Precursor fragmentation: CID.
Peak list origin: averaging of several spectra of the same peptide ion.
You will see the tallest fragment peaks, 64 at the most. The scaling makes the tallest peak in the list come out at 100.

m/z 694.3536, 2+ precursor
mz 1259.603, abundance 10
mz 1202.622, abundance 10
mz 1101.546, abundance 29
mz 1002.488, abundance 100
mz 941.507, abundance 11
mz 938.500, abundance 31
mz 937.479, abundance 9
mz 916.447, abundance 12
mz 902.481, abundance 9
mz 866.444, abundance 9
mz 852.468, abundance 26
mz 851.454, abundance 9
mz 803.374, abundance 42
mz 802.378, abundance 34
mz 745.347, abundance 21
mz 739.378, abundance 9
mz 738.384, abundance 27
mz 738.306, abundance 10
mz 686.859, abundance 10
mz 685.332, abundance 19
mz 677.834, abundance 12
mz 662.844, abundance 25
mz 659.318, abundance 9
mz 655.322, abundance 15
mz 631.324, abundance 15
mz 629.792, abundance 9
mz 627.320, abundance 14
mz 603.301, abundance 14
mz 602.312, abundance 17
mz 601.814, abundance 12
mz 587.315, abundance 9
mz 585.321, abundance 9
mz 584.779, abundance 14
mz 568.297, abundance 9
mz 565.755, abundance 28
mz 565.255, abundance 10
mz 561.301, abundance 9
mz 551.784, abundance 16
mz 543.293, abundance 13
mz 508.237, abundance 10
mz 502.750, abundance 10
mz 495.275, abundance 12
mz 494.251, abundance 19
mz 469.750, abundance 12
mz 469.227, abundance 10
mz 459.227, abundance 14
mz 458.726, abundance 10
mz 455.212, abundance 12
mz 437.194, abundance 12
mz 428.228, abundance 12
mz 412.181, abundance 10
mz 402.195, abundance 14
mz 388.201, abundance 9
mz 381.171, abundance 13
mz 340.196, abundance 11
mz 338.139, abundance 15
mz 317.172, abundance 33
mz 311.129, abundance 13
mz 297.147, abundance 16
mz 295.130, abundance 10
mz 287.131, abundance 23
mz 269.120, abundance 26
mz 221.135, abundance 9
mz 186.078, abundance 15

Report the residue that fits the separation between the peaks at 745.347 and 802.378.
The gap comes to 57.031. The residue that fits is glycine (G), residue mass 57.021.

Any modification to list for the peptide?
Yes, it has oxidation on M11.

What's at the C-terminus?
K, that is, lysine.

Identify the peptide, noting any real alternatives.
ANTVSLGNHLM[Oxidation]SK (very high, 99%)

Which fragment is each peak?
  186.078 b2
  269.120 b3-H2O
  287.131 b3
  317.172 y3-CH4SO
  381.171 y3
  402.195 internal NTVS
  455.212 b5-H2O
  494.251 y4
  495.275 b10-H2O++
  568.297 b6-H2O
  601.814 y11++
  602.312 y11++ isotope
  631.324 y5
  685.332 precursor-H2O++
  738.384 y7-CH4SO
  739.378 b8-H2O
  745.347 y6
  802.378 y7
  851.454 y8-CH4SO
  938.500 y9-CH4SO
  1002.488 y9
  1101.546 y10
  1202.622 y11